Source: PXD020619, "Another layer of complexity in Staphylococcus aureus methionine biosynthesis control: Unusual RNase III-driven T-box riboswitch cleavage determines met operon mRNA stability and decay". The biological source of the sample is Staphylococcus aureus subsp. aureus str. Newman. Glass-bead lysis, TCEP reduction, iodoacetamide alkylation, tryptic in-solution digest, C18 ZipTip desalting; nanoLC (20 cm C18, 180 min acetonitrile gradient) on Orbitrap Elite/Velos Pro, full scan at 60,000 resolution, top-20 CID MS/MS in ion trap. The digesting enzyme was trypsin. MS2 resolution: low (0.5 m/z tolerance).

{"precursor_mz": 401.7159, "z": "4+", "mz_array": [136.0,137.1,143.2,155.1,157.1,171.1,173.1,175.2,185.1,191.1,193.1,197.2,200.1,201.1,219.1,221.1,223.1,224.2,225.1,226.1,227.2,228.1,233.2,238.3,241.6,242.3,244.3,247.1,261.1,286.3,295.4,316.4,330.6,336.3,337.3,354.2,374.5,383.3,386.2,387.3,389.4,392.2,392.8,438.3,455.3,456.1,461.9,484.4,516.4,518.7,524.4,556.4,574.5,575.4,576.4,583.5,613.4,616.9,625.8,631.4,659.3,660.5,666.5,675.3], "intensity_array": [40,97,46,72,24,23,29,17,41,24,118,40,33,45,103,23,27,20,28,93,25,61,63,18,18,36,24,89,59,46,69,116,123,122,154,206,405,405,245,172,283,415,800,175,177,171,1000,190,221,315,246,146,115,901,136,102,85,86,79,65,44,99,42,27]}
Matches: {"GYK[Label:13C(6)15N(2)]AEGLHGDITQAK[Label:13C(6)15N(2)]": 0.99}
Modified residues: a heavy SILAC label on K3 and a heavy SILAC label on K15
Calculated mass: 1602.8337 Da
Mass error: +0.5 ppm
Intensity explained: 31%
Backbone bonds with an ion: 7 of 14
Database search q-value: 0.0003
Source protein: DEAD-box ATP-dependent RNA helicase CshA (cshA, Q99SH6)
Location: 264-278
Organism: Staphylococcus aureus
Observed mass: 1602.834 Da
Order taken from the database: G1-Y2, K3-E5, G6-D10
Peak assignments: y1 = 155.1 | y2 = 226.1 | y3 = 354.2 | y4 = 455.3 | y10++ = 524.4 | b2 = 221.1 | b10++ = 518.7 | b11++ = 575.4 | b12++ = 625.8 | y1-H2O = 137.1 | y3-H2O = 336.3 | y3-NH3 = 337.3 | y4-NH3 = 438.3 | b12-H2O++ = 616.9 | a2 = 193.1 | imm Y = 136.0